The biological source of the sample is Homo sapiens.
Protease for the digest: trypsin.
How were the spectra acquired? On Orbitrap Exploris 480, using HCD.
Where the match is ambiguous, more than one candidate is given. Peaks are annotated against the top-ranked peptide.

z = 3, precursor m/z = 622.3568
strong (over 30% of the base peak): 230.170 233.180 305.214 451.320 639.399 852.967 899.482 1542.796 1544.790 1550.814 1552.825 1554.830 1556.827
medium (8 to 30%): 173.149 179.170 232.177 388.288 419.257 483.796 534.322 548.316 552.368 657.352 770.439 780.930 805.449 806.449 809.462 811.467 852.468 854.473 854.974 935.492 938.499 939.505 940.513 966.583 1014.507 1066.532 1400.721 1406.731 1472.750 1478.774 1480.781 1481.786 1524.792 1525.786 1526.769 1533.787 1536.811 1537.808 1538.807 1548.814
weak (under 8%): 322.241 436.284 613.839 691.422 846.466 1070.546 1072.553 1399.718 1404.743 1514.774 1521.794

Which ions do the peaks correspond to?
m/z 451.320: y1
m/z 552.368: y2
m/z 639.399: y3
m/z 770.439: y4
m/z 899.482: y5
m/z 1014.507: y6
m/z 419.257: b1
m/z 966.583: b3
m/z 483.796: b3^2+
m/z 548.316: b4^2+
m/z 613.839: b5^2+
m/z 657.352: b6^2+
m/z 305.214: cleaved tag

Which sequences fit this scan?
[+304.2071]-NK[+304.2071]DEMSTK[+304.2071]
Confidence: almost certain

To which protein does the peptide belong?
Plakophilin-3 (PKP3, Q9Y446), residues 688 to 695.

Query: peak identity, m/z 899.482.
What appears at m/z 899.482 is y5, namely the last 5 residues (EMSTK), charge 1+.

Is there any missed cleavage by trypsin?
1, C-terminal to K2.